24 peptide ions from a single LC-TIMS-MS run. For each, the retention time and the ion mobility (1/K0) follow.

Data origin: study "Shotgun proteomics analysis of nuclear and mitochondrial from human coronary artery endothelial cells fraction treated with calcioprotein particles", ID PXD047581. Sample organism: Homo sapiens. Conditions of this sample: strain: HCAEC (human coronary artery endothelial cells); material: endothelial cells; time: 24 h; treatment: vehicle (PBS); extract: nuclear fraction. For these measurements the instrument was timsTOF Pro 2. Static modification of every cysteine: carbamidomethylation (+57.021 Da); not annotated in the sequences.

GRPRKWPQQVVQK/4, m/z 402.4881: 7.9 min, 1/K0 0.749
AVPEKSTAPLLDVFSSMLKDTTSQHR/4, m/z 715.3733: 47.0 min, 1/K0 0.946
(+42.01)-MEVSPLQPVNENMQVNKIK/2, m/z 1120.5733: 39.2 min, 1/K0 1.215
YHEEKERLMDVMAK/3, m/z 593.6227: 13.9 min, 1/K0 0.889
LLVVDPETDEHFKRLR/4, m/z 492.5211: 24.2 min, 1/K0 0.767
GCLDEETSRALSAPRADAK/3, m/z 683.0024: 16.7 min, 1/K0 0.980
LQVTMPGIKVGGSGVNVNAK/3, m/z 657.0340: 32.2 min, 1/K0 0.853
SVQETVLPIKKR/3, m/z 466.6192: 12.9 min, 1/K0 0.734
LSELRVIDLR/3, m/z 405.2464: 28.4 min, 1/K0 0.727
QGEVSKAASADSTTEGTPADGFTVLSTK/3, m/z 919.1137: 27.3 min, 1/K0 0.976
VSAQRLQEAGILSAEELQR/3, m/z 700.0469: 30.1 min, 1/K0 0.979
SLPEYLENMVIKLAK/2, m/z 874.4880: 50.3 min, 1/K0 1.178
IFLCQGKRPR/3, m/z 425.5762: 9.0 min, 1/K0 0.762
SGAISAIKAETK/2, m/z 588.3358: 10.8 min, 1/K0 0.931
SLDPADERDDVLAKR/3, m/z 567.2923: 16.1 min, 1/K0 0.818
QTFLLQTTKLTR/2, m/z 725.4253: 25.7 min, 1/K0 1.042
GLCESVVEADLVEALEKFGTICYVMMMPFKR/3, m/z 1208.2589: 54.4 min, 1/K0 1.380
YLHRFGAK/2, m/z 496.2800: 7.5 min, 1/K0 0.860
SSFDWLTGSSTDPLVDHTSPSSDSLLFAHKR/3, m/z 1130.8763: 42.9 min, 1/K0 1.158
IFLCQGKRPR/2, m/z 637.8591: 9.0 min, 1/K0 0.952
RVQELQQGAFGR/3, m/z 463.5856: 12.5 min, 1/K0 0.762
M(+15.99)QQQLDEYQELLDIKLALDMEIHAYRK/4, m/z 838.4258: 48.1 min, 1/K0 1.042
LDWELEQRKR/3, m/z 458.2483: 14.3 min, 1/K0 0.734
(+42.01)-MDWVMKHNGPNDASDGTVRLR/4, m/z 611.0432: 32.2 min, 1/K0 0.877